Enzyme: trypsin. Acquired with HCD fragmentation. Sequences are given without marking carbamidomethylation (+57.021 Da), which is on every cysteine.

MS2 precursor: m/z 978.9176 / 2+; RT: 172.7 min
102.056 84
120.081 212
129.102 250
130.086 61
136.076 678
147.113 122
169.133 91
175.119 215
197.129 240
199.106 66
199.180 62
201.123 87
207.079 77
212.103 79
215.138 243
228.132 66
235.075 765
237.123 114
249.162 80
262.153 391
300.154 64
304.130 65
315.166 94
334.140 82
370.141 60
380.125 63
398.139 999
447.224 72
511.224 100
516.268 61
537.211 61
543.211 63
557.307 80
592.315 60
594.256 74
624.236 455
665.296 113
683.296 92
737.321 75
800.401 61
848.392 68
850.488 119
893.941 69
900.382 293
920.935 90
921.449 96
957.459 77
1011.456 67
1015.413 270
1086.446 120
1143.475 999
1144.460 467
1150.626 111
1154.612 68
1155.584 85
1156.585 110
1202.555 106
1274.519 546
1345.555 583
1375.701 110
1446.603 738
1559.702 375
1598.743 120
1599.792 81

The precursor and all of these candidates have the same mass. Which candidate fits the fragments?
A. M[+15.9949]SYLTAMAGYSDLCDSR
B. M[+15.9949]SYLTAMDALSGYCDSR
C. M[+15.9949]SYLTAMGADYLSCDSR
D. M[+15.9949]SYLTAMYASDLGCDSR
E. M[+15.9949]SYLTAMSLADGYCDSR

M[+15.9949]SYLTAMGADYLSCDSR, option C.

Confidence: secure
Peak identities: 175.12 -> y1+, 262.15 -> y2+, 537.21 -> y4+, 624.24 -> y5+, 737.32 -> y6+, 900.38 -> y7+, 1015.41 -> y8+, 1086.45 -> y9+, 1143.48 -> y10+, 1274.52 -> y11+, 1345.56 -> y12+, 1446.60 -> y13+, 1559.70 -> y14+, 235.08 -> b2+, 398.14 -> b3+, 511.22 -> b4+, 334.14 -> b3-CH4SO+, 380.13 -> b3-H2O+, 447.22 -> b4-CH4SO+, 594.26 -> b5-H2O+, 665.30 -> b6-H2O+, 207.08 -> a2+, 370.14 -> a3+, 197.13 -> int(LT-H2O), 201.12 -> int(LS), 215.14 -> int(LT), 304.13 -> int(TAM), 136.08 -> imm(Y)